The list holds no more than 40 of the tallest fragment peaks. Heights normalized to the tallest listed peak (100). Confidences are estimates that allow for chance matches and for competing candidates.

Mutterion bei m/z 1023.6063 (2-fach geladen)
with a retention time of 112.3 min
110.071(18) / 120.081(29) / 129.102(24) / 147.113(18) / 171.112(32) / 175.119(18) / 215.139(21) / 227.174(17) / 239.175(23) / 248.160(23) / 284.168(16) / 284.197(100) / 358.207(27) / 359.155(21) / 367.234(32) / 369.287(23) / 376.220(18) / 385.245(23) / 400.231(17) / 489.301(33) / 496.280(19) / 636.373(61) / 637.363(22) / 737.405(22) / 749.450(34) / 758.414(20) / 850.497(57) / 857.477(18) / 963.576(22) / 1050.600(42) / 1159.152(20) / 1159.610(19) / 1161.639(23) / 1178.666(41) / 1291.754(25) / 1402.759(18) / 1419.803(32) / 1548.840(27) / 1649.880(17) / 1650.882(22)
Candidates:
1. LGLLTEQLQSLTLFLQTK: fairly high
Theoretical neutral mass: 2045.1772 Da; Share of listed intensity explained: 78%; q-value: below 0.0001; Source protein: Sperm-associated antigen 5 (SPAG5, Q96R06); Position in protein: 874-891
Ion assignments:
* 120.081 = imm. F
* 129.102 = y1-H2O
* 147.113 = y1
* 171.112 = b2
* 215.139 = internal-LT
* 227.174 = internal-LL
* 248.160 = y2
* 284.197 = b3
* 358.207 = y3-H2O
* 359.155 = internal-TEQ
* 376.220 = y3
* 385.245 = internal-GLLT
* 489.301 = y4
* 636.373 = y5
* 637.363 = y11-H2O++
* 737.405 = b7-H2O
* 749.450 = y6
* 850.497 = y7
* 963.576 = y8
* 1050.600 = y9
* 1161.639 = y10-NH3
* 1178.666 = y10
* 1291.754 = y11
* 1402.759 = y12-NH3
* 1419.803 = y12
* 1548.840 = y13
* 1649.880 = y14
* 1650.882 = y14 iso1

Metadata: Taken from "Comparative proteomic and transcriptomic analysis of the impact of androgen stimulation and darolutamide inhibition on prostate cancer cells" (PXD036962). Derived from Homo sapiens. The protease used was trypsin. Acquired on Q Exactive Plus with HCD.